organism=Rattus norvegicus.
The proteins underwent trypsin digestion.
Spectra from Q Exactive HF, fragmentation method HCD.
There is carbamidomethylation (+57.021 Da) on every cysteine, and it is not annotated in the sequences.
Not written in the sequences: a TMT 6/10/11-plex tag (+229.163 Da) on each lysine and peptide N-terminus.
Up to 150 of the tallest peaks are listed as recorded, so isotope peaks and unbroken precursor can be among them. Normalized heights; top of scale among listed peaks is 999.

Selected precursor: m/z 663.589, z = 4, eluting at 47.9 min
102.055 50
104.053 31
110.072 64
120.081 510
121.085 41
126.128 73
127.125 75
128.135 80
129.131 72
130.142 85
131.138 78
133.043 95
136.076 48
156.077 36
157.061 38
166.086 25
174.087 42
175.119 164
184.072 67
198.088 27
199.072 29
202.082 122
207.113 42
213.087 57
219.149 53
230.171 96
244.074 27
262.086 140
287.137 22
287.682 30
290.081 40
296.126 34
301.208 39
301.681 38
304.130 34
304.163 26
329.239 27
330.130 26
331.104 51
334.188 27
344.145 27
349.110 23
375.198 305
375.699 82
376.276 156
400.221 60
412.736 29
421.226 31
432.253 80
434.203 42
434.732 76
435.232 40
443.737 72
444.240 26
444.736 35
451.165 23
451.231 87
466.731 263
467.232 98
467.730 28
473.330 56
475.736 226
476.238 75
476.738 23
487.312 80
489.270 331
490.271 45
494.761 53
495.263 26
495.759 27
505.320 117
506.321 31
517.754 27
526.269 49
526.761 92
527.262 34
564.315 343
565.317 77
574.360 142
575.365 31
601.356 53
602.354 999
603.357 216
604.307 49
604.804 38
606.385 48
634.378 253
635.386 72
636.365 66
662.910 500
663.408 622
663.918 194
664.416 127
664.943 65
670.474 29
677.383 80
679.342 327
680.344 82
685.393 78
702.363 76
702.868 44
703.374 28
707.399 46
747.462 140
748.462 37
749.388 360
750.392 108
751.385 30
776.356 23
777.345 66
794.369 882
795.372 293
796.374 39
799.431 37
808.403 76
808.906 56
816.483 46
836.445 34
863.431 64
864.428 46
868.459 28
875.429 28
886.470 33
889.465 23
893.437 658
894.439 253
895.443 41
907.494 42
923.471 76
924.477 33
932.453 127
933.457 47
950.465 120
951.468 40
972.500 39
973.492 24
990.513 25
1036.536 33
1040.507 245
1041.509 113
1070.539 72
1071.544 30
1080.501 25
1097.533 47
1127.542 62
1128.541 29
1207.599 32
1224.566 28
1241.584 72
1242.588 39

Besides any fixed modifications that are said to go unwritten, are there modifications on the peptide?
None to report.

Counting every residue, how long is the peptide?
Residues: 19.

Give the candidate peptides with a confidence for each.
1) VTGFLCEPDPVHFSEAMEK (near certain)

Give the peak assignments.
ion	m/z
Imm-E	102.055
Imm-M	104.053
Imm-H	110.072
Imm-F	120.081
Imm-F M+1	121.085
reporter ion	126.128
reporter ion	127.125
reporter ion	128.135
reporter ion	129.131
reporter ion	130.142
reporter ion	131.138
Imm-C(cam)	133.043
whole tag	230.171
b1	329.239
y1	376.276
b3	487.312
y2	505.320
y2 M+1	506.321
y8(2+)	604.307
y8(2+) M+1	604.804
a4	606.385
b4	634.378
b4 M+1	635.386
y3	636.365
y10(2+)	702.363
y10(2+) M+1	702.868
y10(2+) M+2	703.374
y4	707.399
b5	747.462
b5 M+1	748.462
y12(2+)	808.403
y12(2+) M+1	808.906
y5	836.445
b6	907.494
y6	923.471
y6 M+1	924.477
b7	1036.536
y7	1070.539
y7 M+1	1071.544
y8	1207.599